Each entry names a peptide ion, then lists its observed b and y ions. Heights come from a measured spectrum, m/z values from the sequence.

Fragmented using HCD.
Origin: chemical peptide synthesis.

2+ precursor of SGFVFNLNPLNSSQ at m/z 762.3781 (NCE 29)
645.320, 10000 (y6)
292.129, 6172 (b3)
147.076, 6016 (y1)
234.108, 3994 (y2)
391.198, 2605 (b4)
765.393, 2290 (b7)
759.363, 2069 (y7)
435.183, 1681 (y4)
879.436, 1636 (b8)
321.140, 1454 (y3)
538.266, 1094 (b5)
652.309, 790 (b6)
1089.573, 504 (b10)
548.267, 361 (y5)
1133.559, 333 (y10)
1290.648, 317 (b12)
976.489, 287 (b9)
1203.616, 254 (b11)
986.490, 247 (y9)
872.447, 222 (y8)
1377.680, 122 (b13)
1232.627, 57 (y11)
145.061, 51 (b2)

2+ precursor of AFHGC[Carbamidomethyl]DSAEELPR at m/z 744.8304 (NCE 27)
635.778, 10000 (y11++)
1133.489, 3613 (y10)
356.172, 2366 (b3)
1076.468, 902 (y9)
801.410, 831 (y7)
709.312, 744 (y12++)
272.172, 728 (y2)
385.256, 578 (y3)
688.251, 476 (b6)
916.437, 470 (y8)
413.193, 466 (b4)
514.298, 440 (y4)
1217.489, 417 (b11)
1104.405, 394 (b10)
1270.548, 336 (y11)
573.224, 277 (b5)
643.341, 212 (y5)
975.362, 202 (b9)
175.119, 128 (y1)
714.378, 116 (y6)
219.113, 113 (b2)
775.283, 109 (b7)
846.320, 102 (b8)
552.706, 35 (b10++)

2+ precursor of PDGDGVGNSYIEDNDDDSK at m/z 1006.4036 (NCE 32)
385.135, 10000 (b4)
937.338, 9004 (y8)
234.145, 7134 (y2)
693.269, 6660 (y6)
808.296, 6143 (y7)
1471.582, 5752 (y13)
1050.422, 5171 (y9)
442.157, 4448 (b5)
464.199, 4294 (y4)
213.087, 4077 (b2)
1300.518, 3933 (y11)
541.225, 3730 (b6)
270.108, 3728 (b3)
349.172, 3560 (y3)
1213.485, 3264 (y10)
579.226, 2235 (y5)
712.290, 1869 (b8)
1414.560, 1738 (y12)
147.113, 1681 (y1)
962.385, 1141 (b10)
799.322, 1027 (b9)
1627.672, 974 (y15)
598.247, 963 (b7)
1075.469, 588 (b11)
1319.539, 431 (b13)

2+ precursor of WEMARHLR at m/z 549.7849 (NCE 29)
175.119, 10000 (y1)
392.224, 6953 (y6++)
924.451, 5024 (b7)
316.129, 2512 (b2)
425.262, 1350 (y3)
456.745, 1066 (y7++)
811.367, 1038 (b6)
288.203, 762 (y2)